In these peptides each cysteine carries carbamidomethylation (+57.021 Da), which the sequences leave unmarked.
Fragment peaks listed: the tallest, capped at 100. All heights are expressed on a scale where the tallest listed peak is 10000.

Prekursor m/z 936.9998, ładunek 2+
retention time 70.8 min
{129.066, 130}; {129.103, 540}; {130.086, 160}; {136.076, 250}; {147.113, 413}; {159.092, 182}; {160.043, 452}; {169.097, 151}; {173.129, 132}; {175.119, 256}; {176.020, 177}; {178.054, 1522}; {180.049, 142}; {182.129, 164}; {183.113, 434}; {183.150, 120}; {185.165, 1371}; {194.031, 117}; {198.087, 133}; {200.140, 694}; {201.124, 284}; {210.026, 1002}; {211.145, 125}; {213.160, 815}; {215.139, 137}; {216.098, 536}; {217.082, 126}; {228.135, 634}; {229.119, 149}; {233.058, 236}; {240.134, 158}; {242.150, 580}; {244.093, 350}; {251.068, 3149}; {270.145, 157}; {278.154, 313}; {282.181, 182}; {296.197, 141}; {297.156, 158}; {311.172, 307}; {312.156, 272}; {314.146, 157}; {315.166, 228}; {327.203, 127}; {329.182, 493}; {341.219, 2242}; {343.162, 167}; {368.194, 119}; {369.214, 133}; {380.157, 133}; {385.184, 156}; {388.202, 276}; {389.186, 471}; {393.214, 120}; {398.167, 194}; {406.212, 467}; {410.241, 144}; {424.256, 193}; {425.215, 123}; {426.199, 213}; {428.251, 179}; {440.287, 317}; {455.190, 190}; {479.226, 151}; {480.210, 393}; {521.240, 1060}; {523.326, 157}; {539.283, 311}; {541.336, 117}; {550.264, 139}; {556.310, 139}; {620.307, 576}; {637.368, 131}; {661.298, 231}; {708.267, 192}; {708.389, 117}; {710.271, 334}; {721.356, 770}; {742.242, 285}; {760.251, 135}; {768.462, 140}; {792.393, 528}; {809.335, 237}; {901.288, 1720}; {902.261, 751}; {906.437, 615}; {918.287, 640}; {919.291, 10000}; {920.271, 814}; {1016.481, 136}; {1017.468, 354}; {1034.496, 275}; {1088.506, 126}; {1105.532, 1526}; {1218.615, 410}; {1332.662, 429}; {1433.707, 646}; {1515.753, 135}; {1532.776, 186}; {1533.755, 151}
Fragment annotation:
129.103 y1-H2O
130.086 y1-NH3
147.113 y1
185.165 a2
213.160 b2
278.154 y2
297.156 VTN-H2O internal
311.172 QVT-H2O internal
314.146 AQN internal
315.166 VTN internal
329.182 QVT internal
341.219 b3
343.162 VDQ internal
385.184 AQNA internal
388.202 y3-H2O
389.186 y3-NH3
406.212 y3
428.251 VTNI internal
440.287 b4
521.240 y4
523.326 b5-H2O
541.336 b5
620.307 y5
637.368 b6-H2O
721.356 y6
768.462 b7
792.393 y7
906.437 y8
1016.481 y9-H2O
1017.468 y9-NH3
1034.496 y9
1088.506 y10-NH3
1105.532 y10
1218.615 y11
1332.662 y12
1433.707 y13
1515.753 y14-NH3
1532.776 y14
Match: VIQVTNIAQNATVDQMK
Certainty: 99%
PTMs: none; Calculated monoisotopic mass: 1871.9775 Da; Backbone bonds with an ion: 15 of 16; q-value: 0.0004; Measured neutral mass: 1871.985 Da; Residues the ladder does not order: V1-I2

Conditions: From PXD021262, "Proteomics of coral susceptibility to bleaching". Sample conditions: organism: Montipora capitata; material: coral tissue and skeletal matrix. The protein sample was treated with trypsin for digestion. Instrument: Q Exactive; fragmentation: HCD.